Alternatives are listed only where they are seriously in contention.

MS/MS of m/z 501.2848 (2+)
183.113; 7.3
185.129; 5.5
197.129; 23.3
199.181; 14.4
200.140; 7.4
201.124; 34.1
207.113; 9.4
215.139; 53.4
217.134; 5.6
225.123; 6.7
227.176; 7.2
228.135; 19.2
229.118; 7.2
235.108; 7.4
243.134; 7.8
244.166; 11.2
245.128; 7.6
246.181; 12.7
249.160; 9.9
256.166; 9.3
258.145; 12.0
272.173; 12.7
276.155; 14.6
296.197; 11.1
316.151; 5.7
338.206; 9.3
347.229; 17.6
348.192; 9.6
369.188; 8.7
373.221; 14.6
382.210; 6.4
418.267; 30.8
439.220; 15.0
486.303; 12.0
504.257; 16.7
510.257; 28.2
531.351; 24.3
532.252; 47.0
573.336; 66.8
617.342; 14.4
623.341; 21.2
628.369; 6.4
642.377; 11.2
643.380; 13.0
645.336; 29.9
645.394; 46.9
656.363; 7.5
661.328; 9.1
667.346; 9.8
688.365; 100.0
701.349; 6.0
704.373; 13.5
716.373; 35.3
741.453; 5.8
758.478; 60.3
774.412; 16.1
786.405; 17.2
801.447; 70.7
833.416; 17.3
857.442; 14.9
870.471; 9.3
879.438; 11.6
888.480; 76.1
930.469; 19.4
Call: LSLDSITPR (0.99)
Modified residues: none
Formula: C43H76N12O15
Calculated monoisotopic mass: 1000.5553 Da
Intensity explained: 33%
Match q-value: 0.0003
Species: Saccharomyces cerevisiae
Neutral mass: 1000.555 Da
Residues the ladder does not order: P8-R9
Peak assignments:
183.113; 7.3 = b2-H2O
185.129; 5.5 = unassigned
197.129; 23.3 = unassigned
199.181; 14.4 = unassigned
200.140; 7.4 = unassigned
201.124; 34.1 = b2
207.113; 9.4 = unassigned
215.139; 53.4 = unassigned
217.134; 5.6 = unassigned
225.123; 6.7 = unassigned
227.176; 7.2 = unassigned
228.135; 19.2 = unassigned
229.118; 7.2 = unassigned
235.108; 7.4 = unassigned
243.134; 7.8 = unassigned
244.166; 11.2 = unassigned
245.128; 7.6 = unassigned
246.181; 12.7 = unassigned
249.160; 9.9 = unassigned
256.166; 9.3 = unassigned
258.145; 12.0 = unassigned
272.173; 12.7 = y2
276.155; 14.6 = unassigned
296.197; 11.1 = b3-H2O
316.151; 5.7 = internal SLD
338.206; 9.3 = unassigned
347.229; 17.6 = unassigned
348.192; 9.6 = unassigned
369.188; 8.7 = unassigned
373.221; 14.6 = y3
382.210; 6.4 = unassigned
418.267; 30.8 = unassigned
439.220; 15.0 = unassigned
486.303; 12.0 = y4
504.257; 16.7 = unassigned
510.257; 28.2 = unassigned
531.351; 24.3 = unassigned
532.252; 47.0 = unassigned
573.336; 66.8 = y5
617.342; 14.4 = unassigned
623.341; 21.2 = unassigned
628.369; 6.4 = unassigned
642.377; 11.2 = unassigned
643.380; 13.0 = unassigned
645.336; 29.9 = unassigned
645.394; 46.9 = unassigned
656.363; 7.5 = unassigned
661.328; 9.1 = unassigned
667.346; 9.8 = unassigned
688.365; 100.0 = y6
701.349; 6.0 = unassigned
704.373; 13.5 = unassigned
716.373; 35.3 = unassigned
741.453; 5.8 = unassigned
758.478; 60.3 = unassigned
774.412; 16.1 = unassigned
786.405; 17.2 = unassigned
801.447; 70.7 = y7
833.416; 17.3 = unassigned
857.442; 14.9 = unassigned
870.471; 9.3 = y8-H2O
879.438; 11.6 = unassigned
888.480; 76.1 = y8
930.469; 19.4 = unassigned

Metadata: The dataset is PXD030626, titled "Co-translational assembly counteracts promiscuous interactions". organism=Saccharomyces cerevisiae. The proteins were cleaved with trypsin. Instrument used: Orbitrap Fusion Lumos. Processing: isotope clusters collapsed and converted to charge 1; other peaks left as measured.